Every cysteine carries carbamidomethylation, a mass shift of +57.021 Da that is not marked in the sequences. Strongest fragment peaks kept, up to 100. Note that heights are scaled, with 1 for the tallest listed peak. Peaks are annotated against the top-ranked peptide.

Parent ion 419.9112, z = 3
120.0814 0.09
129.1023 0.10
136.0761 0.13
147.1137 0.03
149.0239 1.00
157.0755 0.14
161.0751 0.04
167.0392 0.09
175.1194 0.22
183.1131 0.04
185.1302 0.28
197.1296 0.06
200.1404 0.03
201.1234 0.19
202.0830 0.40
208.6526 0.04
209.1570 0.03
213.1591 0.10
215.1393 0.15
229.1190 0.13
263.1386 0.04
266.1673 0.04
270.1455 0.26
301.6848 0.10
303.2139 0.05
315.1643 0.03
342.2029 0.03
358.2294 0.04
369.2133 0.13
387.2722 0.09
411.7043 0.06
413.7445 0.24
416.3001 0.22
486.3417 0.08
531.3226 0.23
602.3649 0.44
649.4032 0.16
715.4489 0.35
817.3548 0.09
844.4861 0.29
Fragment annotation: 175.1194 [y1], 185.1302 [int. IA], 200.1404 [y3-NH3²⁺], 201.1234 [int. VE-CO], 202.0830 [b2], 208.6526 [y3²⁺], 213.1591 [int. IV], 229.1190 [int. VE], 266.1673 [y4²⁺], 301.6848 [y5²⁺], 303.2139 [y2], 315.1643 [b3], 342.2029 [int. IVE], 358.2294 [y6²⁺], 413.7445 [y7-H2O²⁺], 416.3001 [y3], 531.3226 [y4], 602.3649 [y5], 715.4489 [y6], 844.4861 [y7]
Assignment: SNIVEIADLKR
Certainty: 99%
Mods: none
Monoisotopic mass: 1256.7089 Da
Intensity explained: 55%
Cleavages seen: 9 of 10
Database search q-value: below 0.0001
Species: Brucella abortus

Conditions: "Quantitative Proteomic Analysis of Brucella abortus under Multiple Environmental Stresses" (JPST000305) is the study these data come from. Species: Brucella abortus. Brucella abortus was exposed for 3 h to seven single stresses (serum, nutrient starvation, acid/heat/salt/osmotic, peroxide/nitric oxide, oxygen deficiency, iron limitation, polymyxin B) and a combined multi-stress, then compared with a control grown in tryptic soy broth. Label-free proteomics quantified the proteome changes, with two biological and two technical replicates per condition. The sample: strain: 104-M; material: cells. Enzyme: trypsin. Tandem mass spectra were obtained on Q Exactive.